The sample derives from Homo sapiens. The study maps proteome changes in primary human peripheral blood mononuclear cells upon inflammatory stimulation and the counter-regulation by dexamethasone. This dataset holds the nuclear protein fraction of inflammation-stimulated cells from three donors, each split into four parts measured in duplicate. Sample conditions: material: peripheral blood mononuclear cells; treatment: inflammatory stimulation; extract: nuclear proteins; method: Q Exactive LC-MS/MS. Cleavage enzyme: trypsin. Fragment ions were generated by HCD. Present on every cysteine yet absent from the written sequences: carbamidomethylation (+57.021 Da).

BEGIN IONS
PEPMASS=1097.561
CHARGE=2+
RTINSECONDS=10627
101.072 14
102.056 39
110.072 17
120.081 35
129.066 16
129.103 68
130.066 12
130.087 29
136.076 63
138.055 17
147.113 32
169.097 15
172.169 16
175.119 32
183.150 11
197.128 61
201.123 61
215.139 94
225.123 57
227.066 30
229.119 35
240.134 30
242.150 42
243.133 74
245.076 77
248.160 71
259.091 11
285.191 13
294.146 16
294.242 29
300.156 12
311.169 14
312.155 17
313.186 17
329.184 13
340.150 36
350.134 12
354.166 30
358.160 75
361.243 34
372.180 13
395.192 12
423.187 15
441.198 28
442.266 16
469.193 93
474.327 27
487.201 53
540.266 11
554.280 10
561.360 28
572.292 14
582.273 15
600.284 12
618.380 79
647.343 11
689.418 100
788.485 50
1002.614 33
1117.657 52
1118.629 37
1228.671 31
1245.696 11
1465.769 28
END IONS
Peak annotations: 147.113 (y1 +K) | 248.160 (y2 +T) | 361.243 (y3 +I) | 474.327 (y4 +L) | 561.360 (y5 +S) | 618.380 (y6 +G) | 689.418 (y7 +A) | 788.485 (y8 +V) | 1002.614 (y10 +TI) | 1245.696 (y12 +QN[+0.9840]) | 1465.769 (y14 +GY) | 243.133 (b2 +EL) | 372.180 (b3 +E) | 487.201 (b4 +D) | 600.284 (b5 +L) | 129.103 (y1-H2O) | 130.087 (y1-NH3) | 1228.671 (y12-NH3) | 225.123 (b2-H2O) | 354.166 (b3-H2O) | 469.193 (b4-H2O) | 582.273 (b5-H2O) | 102.056 (a1) | 215.139 (a2) | 572.292 (a5) | 129.066 (internal-AG) | 201.123 (internal-SL) | 227.066 (internal-ED-H2O) | 229.119 (internal-DL) | 245.076 (internal-ED) | 300.156 (internal-LEG) | 340.150 (internal-LED-H2O) | 350.134 (internal-EGY) | 358.160 (internal-LED) | 101.072 (imm Q) | 136.076 (imm Y)
Likeliest peptide: ELEDLEGYQN[+0.9840]TIVAGSLITK, 98%
Modified residues: deamidation on N10
Elemental formula: C96H156N22O36
Theoretical neutral mass: 2193.1053 Da
Bond coverage: 15 of 19
Protein's organism: Homo sapiens